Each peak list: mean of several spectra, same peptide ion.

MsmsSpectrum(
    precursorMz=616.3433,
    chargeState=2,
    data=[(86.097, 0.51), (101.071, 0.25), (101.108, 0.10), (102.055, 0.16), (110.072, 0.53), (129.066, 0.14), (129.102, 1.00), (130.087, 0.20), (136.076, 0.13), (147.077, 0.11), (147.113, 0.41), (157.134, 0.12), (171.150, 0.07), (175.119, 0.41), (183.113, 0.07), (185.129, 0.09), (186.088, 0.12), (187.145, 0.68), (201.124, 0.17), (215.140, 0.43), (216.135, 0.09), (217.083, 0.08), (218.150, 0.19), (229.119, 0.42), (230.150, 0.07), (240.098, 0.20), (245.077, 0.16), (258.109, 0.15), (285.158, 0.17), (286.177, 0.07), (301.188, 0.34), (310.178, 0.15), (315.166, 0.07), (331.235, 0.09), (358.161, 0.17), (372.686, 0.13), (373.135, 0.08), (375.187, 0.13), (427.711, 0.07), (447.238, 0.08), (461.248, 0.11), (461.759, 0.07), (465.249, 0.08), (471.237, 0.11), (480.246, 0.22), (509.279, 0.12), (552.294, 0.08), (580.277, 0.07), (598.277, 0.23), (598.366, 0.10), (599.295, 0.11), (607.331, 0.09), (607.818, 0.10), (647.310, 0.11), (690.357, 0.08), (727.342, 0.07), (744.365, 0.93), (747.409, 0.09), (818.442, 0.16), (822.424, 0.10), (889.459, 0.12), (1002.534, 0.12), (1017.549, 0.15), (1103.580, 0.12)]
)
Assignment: KTLAQAATHYK
Confidence: confident, 99%
Competing matches: none
Mods: none; Molecular formula: C55H90N16O16; Share of listed intensity explained: 35%; Backbone bonds with an ion: 7 of 10; Protein: Methyl-accepting chemotaxis protein II (tar, P07017); Position in protein: 95-105; Species: Escherichia coli; Residues whose order the peaks leave open: A4-Q5, A6-T8
Peak identities: 86.097 -> immonium L/I, 101.071 -> immonium Q, 101.108 -> a1, 110.072 -> immonium H, 129.102 -> y1-H2O, 130.087 -> y1-NH3, 136.076 -> immonium Y, 147.113 -> y1, 230.150 -> b2, 286.177 -> internal-TLA, 310.178 -> y2, 447.238 -> y3, 461.759 -> b9^2, 552.294 -> y10^2, 607.331 -> p-H2O^2, 607.818 -> p-NH3^2, 690.357 -> y6, 889.459 -> y8, 1002.534 -> y9, 1103.580 -> y10

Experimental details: The sample was obtained from Escherichia coli. Fragment ions were generated by HCD.